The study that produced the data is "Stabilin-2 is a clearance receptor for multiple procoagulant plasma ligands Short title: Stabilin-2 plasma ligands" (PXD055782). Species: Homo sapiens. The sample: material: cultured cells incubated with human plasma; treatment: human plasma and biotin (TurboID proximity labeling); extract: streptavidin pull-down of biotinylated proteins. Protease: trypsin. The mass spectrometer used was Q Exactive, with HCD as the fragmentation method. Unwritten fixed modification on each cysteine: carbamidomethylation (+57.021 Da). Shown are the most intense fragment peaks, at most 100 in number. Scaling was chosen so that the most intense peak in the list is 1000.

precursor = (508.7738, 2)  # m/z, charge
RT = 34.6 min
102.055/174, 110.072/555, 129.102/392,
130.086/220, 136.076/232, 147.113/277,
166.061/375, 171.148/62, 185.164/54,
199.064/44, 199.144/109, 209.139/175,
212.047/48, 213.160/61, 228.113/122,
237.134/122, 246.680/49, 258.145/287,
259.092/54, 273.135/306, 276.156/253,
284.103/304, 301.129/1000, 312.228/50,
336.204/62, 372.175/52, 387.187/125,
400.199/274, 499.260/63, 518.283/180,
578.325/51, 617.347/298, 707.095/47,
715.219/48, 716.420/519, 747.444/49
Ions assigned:
b2: 301.13
imm(H): 110.07
y6: 716.42
y1-H2O: 129.10
a2: 273.14
y5: 617.35
y2-H2O: 258.15
y1: 147.11
b3: 400.20
y2: 276.16
imm(Y): 136.08
y1-NH3: 130.09
y4: 518.28
internal HV-CO: 209.14
imm(E): 102.06
y3-H2O: 387.19
internal HV: 237.13
internal VV: 199.14
b4: 499.26
internal HVV: 336.20
internal VV-CO: 171.15
internal VL: 213.16
internal VL-CO: 185.16
internal EE: 259.09
internal LEE: 372.18
internal VVL: 312.23
Proposed peptide: YHVVLEEK
P(correct): 0.99
Mass error: -0.8 ppm | Backbone bonds with an ion: 5 of 7 | From protein: Stabilin-2 (STAB2, Q8WWQ8) | Location: 1201-1208 | Measured neutral mass: 1015.533 Da